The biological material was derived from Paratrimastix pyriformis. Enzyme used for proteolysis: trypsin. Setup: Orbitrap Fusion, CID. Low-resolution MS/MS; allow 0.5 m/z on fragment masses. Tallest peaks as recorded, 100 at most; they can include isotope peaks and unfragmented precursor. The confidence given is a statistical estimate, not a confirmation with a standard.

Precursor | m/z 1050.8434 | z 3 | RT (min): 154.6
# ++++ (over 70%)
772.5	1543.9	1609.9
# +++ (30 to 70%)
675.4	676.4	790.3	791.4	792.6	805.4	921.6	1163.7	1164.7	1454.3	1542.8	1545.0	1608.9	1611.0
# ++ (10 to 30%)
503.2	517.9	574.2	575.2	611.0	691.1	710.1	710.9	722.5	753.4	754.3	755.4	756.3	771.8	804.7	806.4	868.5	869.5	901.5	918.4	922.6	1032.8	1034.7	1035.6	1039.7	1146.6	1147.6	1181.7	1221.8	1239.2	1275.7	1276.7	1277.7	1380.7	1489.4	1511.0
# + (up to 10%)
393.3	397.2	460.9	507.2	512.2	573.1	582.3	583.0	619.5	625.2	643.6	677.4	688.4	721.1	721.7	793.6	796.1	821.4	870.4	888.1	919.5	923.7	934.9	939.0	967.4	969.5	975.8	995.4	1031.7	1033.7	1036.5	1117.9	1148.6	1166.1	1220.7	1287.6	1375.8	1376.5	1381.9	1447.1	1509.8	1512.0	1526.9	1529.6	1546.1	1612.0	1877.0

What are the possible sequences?
[TMT6plex]-C[Carbamidomethyl]LAFAELEGC[Carbamidomethyl]EVPAVEDLQDPANFAR
Conf.: very strong, 99%

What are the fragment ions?
y3 393.3
y6 675.4
y7 790.3
y8 918.4
y9 1031.7
y10 1146.6
y11 1275.7
y14 1542.8
y15 2+ 821.4
b2 503.2
b6 921.6
b7 1034.7
b8 1163.7
b9 1220.7
b10 1380.7
b10 2+ 691.1
b11 1509.8
b12 1608.9
y8-NH3 901.5
y8 M+1 919.5
b6 M+1 922.6
b7 M+1 1035.6
b10 M+1 1381.9

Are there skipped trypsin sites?
Count: 0.

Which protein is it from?
Ion-transporting P-type ATPase (PAPYR_1106, A0ABQ8UTK7), residues 585 to 610.